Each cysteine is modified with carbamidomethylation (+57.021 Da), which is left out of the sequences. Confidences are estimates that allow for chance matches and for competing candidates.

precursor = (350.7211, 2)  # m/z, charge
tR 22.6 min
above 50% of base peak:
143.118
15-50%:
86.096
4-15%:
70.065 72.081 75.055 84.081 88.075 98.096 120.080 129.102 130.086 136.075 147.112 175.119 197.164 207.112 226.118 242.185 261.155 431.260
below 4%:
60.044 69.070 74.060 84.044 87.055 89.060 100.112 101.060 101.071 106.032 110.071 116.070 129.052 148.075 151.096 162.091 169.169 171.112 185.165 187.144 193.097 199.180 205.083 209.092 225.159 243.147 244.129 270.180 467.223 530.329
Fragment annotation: nothing assigned
What it could be: no peptide assigned

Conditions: Conditions of this sample: genotype: wild type. The protease used was trypsin. The method of fragmentation was HCD.